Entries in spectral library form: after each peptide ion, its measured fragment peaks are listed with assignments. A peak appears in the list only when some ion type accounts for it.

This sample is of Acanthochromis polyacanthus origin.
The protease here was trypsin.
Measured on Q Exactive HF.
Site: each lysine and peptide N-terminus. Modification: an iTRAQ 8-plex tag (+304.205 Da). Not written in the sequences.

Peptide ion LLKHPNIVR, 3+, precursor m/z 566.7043
110.0716[88] immonium H
112.0867[5] immonium R-NH3
175.1188[100] y1
274.1880[9] y2
305.2105[25] cleaved tag
325.1861[18] internal PNI
390.2950[7] a1
418.2948[69] b1
484.2843[5] y4-NH3
501.3151[5] y4
531.3776[21] b2
581.3389[15] y5-NH3
598.3666[94] y5
735.4236[26] y6
Certainty: 0.99

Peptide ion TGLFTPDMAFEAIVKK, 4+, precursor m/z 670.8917
102.0552[8] immonium E
104.0530[32] immonium M
305.2097[34] cleaved tag
314.1340[10] internal TPD
318.1105[3] internal DMA
344.1266[34] internal PDM
348.1546[25] internal AFE
406.2578[18] b1
415.1641[19] internal PDMA
419.1897[6] internal AFEA
442.3090[10] y2++
445.2663[8] b2-H2O
451.3152[96] y1
463.2791[49] b2
491.8443[12] y3++
548.3721[35] a3
558.3528[3] b3-H2O
576.3632[100] b3
583.9025[11] y5++
648.4243[10] y6++
695.4326[13] a4
721.9590[11] y7++
723.4321[83] b4
796.4807[7] a5
806.4696[26] b5-H2O
824.4778[63] b5
883.6096[11] y2
1036.5598[46] b7
1095.7607[3] y4
1166.8091[6] y5
1167.5972[9] b8
1238.6332[15] b9
Certainty: 0.99

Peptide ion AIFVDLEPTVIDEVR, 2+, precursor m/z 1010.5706
175.1190[12] y1
274.1860[18] y2
376.2466[100] b1
403.2288[15] y3
489.3287[51] b2
636.3996[17] b3
928.5088[46] y8
1285.6489[16] y11
Certainty: 0.99

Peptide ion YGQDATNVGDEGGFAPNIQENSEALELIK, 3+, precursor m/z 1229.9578
141.1036[8] internal AP-CO
169.0971[3] internal AP
184.1090[7] internal PN-CO
187.0714[3] internal DA
200.1390[5] internal NI-CO
212.1029[62] internal PN
228.1337[3] internal NI
258.1091[6] internal QE
262.1180[3] internal GGF
283.1403[6] internal APN
302.0980[5] internal GDE
305.2108[14] cleaved tag
325.1866[30] internal PNI
359.1194[4] internal GDEG
396.2256[6] internal APNI
440.2781[6] a1
451.3161[100] y1
453.2455[16] internal PNIQ
468.2733[30] b1
525.2973[7] b2
564.3990[38] y2
582.2881[10] internal PNIQE
653.3540[12] b3
677.4839[28] y3
696.3287[4] internal PNIQEN
768.3806[26] b4
788.5125[4] y4-H2O
806.5292[22] y4
839.4160[19] b5
919.6106[15] y5
922.4459[5] b6-H2O
940.4670[15] b6
990.6511[16] y6
1036.4913[3] b7-H2O
1037.4828[3] b7-NH3
1054.5093[30] b7
1119.7001[7] y7
1125.5881[5] a8
1153.5778[33] b8
1206.7249[9] y8
1210.5963[6] b9
1308.6000[4] b10-NH3
1320.7705[9] y9
1325.6219[11] b10
1449.8163[5] y10
1454.6743[5] b11
1560.8315[3] y11-NH3
1568.7015[4] b13
1569.7152[5] b13 iso1
1577.8608[5] y11
1715.7819[8] b14
1786.8259[11] b15
1902.0187[3] y14
Certainty: 0.99